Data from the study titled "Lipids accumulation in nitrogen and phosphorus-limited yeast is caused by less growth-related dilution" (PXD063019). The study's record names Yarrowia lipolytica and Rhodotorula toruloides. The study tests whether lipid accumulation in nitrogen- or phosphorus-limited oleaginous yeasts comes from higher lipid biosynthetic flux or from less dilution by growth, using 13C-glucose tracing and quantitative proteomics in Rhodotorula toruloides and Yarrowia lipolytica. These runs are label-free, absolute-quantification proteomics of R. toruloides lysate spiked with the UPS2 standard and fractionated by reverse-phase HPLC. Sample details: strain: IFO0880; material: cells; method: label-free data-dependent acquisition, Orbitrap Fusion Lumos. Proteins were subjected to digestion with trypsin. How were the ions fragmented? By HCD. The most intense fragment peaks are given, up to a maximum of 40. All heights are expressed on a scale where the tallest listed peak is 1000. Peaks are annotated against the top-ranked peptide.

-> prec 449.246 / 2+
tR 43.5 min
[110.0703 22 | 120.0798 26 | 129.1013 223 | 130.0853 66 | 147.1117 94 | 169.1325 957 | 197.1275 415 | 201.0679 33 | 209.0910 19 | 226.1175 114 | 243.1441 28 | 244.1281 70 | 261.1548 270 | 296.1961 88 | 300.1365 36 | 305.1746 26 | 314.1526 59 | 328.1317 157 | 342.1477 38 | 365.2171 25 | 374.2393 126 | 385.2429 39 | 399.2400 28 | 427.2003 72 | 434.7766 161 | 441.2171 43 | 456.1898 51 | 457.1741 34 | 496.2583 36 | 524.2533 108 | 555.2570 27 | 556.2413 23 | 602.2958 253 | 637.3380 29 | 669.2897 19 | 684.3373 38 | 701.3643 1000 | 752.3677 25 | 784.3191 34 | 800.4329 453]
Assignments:
| m/z | ion |
|---|---|
| 129.1013 | y1-H2O |
| 130.0853 | y1-NH3 |
| 147.1117 | y1 |
| 169.1325 | a2 |
| 197.1275 | b2 |
| 243.1441 | y2-H2O |
| 244.1281 | y2-NH3 |
| 261.1548 | y2 |
| 296.1961 | b3 |
| 300.1365 | int. VC(nem)-CO |
| 314.1526 | int. C(nem)I-CO |
| 328.1317 | int. VC(nem) |
| 342.1477 | int. C(nem)I |
| 374.2393 | y3 |
| 427.2003 | int. VVC(nem) |
| 441.2171 | int. VC(nem)I |
| 456.1898 | int. C(nem)IN |
| 496.2583 | a4 |
| 524.2533 | b4 |
| 555.2570 | int. VC(nem)IN |
| 602.2958 | y4 |
| 637.3380 | b5 |
| 684.3373 | y5-NH3 |
| 701.3643 | y5 |
| 800.4329 | y6 |
Putative IDs:
1. PVVC(nem)INK, fairly high, 95%
PTMs: N-ethylmaleimide on C4 | Bond coverage: 6 of 6 | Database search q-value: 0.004 | Order not fixed by the main ion series: none